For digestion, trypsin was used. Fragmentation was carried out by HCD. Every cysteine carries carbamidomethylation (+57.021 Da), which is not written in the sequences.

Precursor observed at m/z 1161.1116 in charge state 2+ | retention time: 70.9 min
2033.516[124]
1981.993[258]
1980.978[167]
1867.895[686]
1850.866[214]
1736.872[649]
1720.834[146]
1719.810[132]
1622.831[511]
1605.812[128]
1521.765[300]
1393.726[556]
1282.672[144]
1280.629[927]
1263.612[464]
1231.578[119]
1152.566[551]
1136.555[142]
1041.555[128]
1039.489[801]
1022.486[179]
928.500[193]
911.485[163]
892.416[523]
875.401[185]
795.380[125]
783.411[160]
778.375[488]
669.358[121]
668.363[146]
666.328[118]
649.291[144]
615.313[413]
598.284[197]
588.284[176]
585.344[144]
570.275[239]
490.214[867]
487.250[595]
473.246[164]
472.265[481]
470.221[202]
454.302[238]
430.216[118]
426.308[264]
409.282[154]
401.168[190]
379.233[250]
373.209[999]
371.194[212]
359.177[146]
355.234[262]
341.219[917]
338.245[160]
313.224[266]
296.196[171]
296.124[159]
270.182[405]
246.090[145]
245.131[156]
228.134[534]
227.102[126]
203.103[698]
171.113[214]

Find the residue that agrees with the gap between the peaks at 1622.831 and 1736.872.
The gap comes to 114.041. The residue that fits is asparagine (N), residue mass 114.043.

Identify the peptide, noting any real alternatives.
IGVALMNTQIQLFNYQNPEK, probability 90%

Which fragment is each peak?
- b2, 171.113
- internal-PE, 227.102
- internal-GVA, 228.134
- internal-LM, 245.131
- internal-MN, 246.090
- b3, 270.182
- a4, 313.224
- b4, 341.219
- internal-IQL, 355.234
- internal-LMN, 359.177
- y3, 373.209
- a5, 426.308
- internal-ALMN, 430.216
- b5, 454.302
- y4-NH3, 470.221
- y4, 487.250
- b6, 585.344
- y5-NH3, 598.284
- y5, 615.313
- y6, 778.375
- b8-NH3, 783.411
- y7-NH3, 875.401
- y7, 892.416
- b9, 928.500
- y8, 1039.489
- y9, 1152.566
- y10-NH3, 1263.612
- y10, 1280.629
- y11, 1393.726
- y12, 1521.765
- y13-NH3, 1605.812
- y13, 1622.831
- y14-NH3, 1719.810
- y14, 1736.872
- y15-NH3, 1850.866
- y15, 1867.895
- y16, 1980.978
- y16+i, 1981.993